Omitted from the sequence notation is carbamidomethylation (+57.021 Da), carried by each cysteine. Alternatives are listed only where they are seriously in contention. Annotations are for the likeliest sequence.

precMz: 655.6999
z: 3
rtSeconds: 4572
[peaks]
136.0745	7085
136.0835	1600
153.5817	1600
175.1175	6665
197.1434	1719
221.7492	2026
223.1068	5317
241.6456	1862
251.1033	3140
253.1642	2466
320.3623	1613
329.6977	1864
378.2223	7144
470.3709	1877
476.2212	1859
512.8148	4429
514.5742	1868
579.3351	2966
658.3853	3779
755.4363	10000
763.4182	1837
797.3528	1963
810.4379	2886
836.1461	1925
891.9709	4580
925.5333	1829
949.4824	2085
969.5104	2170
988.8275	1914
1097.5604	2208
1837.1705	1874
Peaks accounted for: {"y_1 +R": 175.1175, "y_6": 658.3853, "y_6++": 329.6977, "y_7 +P": 755.4363, "y_7++": 378.2223, "y_9 +GL": 925.5333, "b_2 +SY": 251.1033, "b_9": 969.5104, "b_11 +AG": 1097.5604, "a_2": 223.1068, "immonium Y": 136.0745}
Putative IDs:
* SYGIHVAQLAGLPPSVISR (prob. 90%)
PTMs: none; Elemental formula: C89H145N25O25; Theoretical neutral mass: 1964.0843 Da; Error: -3.3 ppm; Intensity explained: 53%; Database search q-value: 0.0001; Taxon: Nitrospira moscoviensis; Observed mass: 1964.078 Da

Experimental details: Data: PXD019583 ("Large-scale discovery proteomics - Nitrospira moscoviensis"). Sample: Nitrospira moscoviensis. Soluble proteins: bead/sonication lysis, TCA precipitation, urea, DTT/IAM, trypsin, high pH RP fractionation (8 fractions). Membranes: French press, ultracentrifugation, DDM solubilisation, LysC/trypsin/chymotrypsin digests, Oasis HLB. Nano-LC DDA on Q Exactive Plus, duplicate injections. Recorded for this sample: run type: fraction series; strain: M-1; genome: NZ_CP011801.1; material: cells; medium: NOB mineral salts medium with nitrite; setting: membrane bioreactor, steady state; extract: soluble protein fraction, high pH reversed-phase fractionated; fraction: high pH fraction 7. Digestion: trypsin.